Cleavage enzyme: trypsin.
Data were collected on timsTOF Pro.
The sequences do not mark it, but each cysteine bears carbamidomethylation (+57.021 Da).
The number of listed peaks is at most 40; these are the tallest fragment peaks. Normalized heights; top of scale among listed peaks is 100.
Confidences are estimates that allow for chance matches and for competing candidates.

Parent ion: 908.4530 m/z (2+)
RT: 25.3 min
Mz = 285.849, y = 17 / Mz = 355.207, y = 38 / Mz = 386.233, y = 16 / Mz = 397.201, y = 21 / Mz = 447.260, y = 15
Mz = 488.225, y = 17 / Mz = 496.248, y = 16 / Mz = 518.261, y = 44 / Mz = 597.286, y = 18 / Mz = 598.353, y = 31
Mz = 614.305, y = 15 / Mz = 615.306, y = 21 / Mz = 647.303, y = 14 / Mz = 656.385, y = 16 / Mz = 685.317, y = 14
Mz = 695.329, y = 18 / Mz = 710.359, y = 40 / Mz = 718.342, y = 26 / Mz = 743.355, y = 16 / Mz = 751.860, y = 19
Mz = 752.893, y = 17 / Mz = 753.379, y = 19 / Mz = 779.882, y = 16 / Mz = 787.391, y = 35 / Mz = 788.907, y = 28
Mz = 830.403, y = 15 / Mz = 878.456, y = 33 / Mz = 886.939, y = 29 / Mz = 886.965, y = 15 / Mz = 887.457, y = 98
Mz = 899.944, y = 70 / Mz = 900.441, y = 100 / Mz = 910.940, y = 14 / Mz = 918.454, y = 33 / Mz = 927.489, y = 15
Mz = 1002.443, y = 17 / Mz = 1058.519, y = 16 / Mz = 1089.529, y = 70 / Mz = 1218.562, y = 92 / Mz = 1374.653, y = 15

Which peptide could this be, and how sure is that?
  LEALK(carb)EGGGSLAEYHAK, 90%

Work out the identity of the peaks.
ion	m/z
y3	355.21
y4	518.26
y5	647.30
y6	718.34
y8	918.45
y11	1089.53
y12	1218.56
y13^2	695.33
y14^2	751.86
y15^2	787.39
b5	598.35
y8-H2O	900.44
y14-NH3^2	743.36
b6-NH3	710.36
precursor-NH3^2	899.94

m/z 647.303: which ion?
The ion y5 accounts for m/z 647.303: the last 5 residues (EYHAK), charge 1+.

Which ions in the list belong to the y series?
y3, y4, y5, y6, y8, y11, y12, y13, y14 and y15.

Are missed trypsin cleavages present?
No, none.